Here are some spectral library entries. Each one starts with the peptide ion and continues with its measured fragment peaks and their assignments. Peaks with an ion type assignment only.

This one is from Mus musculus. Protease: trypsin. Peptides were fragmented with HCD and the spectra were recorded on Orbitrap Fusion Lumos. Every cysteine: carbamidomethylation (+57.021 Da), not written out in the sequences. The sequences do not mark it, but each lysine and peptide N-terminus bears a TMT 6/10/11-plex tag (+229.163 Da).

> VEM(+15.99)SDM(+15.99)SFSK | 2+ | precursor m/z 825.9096
230.17	668	intact tag
301.24	463	a1
329.24	261	b1
376.28	261	y1
430.29	221	a2
458.28	300	b2
463.31	200	y2
541.32	79	b3-CH4SO
605.32	41	b3
610.38	273	y3
628.35	57	b4-CH4SO
697.41	187	y4
743.38	463	b5-CH4SO
779.38	119	a5
780.45	377	y5-CH4SO
793.91	999	precursor-CH4SO++
807.38	92	b5
844.44	41	y5
890.41	43	b6-CH4SO
895.47	109	y6-CH4SO
959.47	44	y6
982.50	179	y7-CH4SO
1129.54	57	y8-CH4SO
1258.58	74	y9-CH4SO
P(correct): 0.99

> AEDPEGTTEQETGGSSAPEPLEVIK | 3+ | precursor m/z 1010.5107
183.15	92	internal-PL-CO
185.09	27	internal-DP-CO
199.11	59	internal-PE-CO
211.14	78	internal-PL
213.09	29	internal-DP
227.10	111	internal-PE
230.17	144	intact tag
231.10	53	internal-TE
240.10	73	internal-EQ-H2O
258.11	78	internal-EQ
301.21	50	b1
324.16	27	internal-PEP
340.19	166	internal-EPL
341.15	27	internal-TEQ-H2O
359.16	44	internal-TEQ
376.28	369	y1
430.25	78	b2
439.26	104	internal-PLEV
464.31	71	y6++
489.36	364	y2
545.28	838	b3
552.34	28	internal-PLEVI
566.28	56	internal-PEPLE
588.43	252	y3
642.33	46	b4
665.35	69	internal-PEPLEV
699.46	33	y4-H2O
717.47	278	y4
743.38	52	a5
771.37	316	b5
828.39	189	b6
830.55	74	y5
901.45	46	a7
909.60	27	y6-H2O
911.43	105	b7-H2O
927.61	561	y6
929.44	260	b7
1012.48	109	b8-H2O
1030.49	185	b8
1038.64	35	y7-H2O
1056.65	72	y7
1131.53	59	a9
1135.69	31	y8-H2O
1141.52	88	b9-H2O
1153.70	999	y8
1159.53	396	b9
1224.74	102	y9
1259.59	48	a10
1287.59	197	b10
1311.77	71	y10
1388.64	40	a11
1398.80	37	y11
1416.63	166	b11
1455.83	42	y12
1512.84	51	y13
1517.68	39	b12
1613.90	29	y14
1787.77	28	b16-H2O
P(correct): 0.99

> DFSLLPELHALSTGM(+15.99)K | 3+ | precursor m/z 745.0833
120.08	72	Imm-F
230.17	490	intact tag
322.19	64	internal-LHA
340.19	55	internal-LPE
345.20	73	b1
376.28	168	y1
459.31	44	y2-CH4SO
464.27	21	a2
477.25	16	internal-PELH
492.27	56	b2
513.30	30	y8-CH4SO++
516.33	160	y3-CH4SO
523.31	20	y2
545.30	25	y8++
548.28	16	internal-PELHA
551.30	28	a3
561.29	41	b3-H2O
579.30	242	b3
580.33	43	y3
617.38	156	y4-CH4SO
641.36	74	b9++
661.37	17	internal-PELHAL
664.39	121	a4
674.37	74	b4-H2O
676.87	72	b10++
681.38	52	y4
692.38	569	b4
704.41	358	y5-CH4SO
768.41	101	y5
777.47	75	a5
787.46	23	b5-H2O
805.47	999	b5
817.50	313	y6-CH4SO
881.50	91	y6
888.54	307	y7-CH4SO
902.52	29	b6
952.53	84	y7
1003.57	46	a7
1004.56	48	a7 isotope
1025.59	59	y8-CH4SO
1031.56	452	b7
1089.59	23	y8
1116.65	43	a8
1117.65	47	a8 isotope
1144.65	262	b8
1145.65	320	b8 isotope
1331.71	48	y10
1332.72	60	y10 isotope
1334.72	77	b10-H2O
1335.72	91	b10-H2O isotope
P(correct): 0.99

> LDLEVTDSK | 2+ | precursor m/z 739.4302
201.12	34	internal-VT
229.12	24	internal-DL
230.17	999	intact tag
315.26	298	a1
343.25	347	b1
358.16	21	internal-DLE
376.28	173	y1
458.28	819	b2
463.31	870	y2
543.37	51	a3
571.37	172	b3
578.33	177	y3
661.37	25	y4-H2O
672.41	143	a4
679.38	352	y4
700.41	705	b4
730.42	129	precursor-H2O++
771.48	65	a5
778.45	270	y5
799.48	267	b5
872.53	22	a6
882.51	33	b6-H2O
889.48	31	y6-H2O
900.52	128	b6
907.49	199	y6
997.54	59	b7-H2O
1002.57	28	y7-H2O
1015.55	602	b7
1020.58	329	y7
1102.58	78	b8
1117.59	30	y8-H2O
P(correct): 0.99